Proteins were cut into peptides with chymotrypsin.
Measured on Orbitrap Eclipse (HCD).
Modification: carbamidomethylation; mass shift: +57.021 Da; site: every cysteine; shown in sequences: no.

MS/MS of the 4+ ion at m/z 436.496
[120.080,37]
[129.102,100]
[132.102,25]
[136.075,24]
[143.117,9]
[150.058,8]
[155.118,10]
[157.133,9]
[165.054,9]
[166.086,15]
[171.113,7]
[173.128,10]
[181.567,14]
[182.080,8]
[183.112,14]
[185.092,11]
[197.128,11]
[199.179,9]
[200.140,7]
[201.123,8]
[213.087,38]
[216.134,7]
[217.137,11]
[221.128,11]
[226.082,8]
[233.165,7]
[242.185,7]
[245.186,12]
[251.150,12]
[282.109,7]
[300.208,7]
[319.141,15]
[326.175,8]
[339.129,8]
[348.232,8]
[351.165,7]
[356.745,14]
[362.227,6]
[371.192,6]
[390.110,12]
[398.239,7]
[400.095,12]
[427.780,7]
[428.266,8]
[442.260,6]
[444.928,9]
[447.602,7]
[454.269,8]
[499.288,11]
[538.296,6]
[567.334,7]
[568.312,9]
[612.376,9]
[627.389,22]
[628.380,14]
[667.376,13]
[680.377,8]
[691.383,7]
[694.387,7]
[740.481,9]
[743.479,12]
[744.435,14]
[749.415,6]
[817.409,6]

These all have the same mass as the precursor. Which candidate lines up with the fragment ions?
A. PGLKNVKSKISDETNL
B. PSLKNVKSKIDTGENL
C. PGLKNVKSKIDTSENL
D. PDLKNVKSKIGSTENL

(D)
In terms of matched b and y ions, the counts are 2 for A, 3 for B, 2 for C and 7 for D.

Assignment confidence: 0.99
Annotated peaks: {"132.102": "y1", "185.092": "a2", "213.087": "b2", "398.239": "b7^2+", "454.269": "b4", "568.312": "b5", "667.376": "b6", "749.415": "b14^2+"}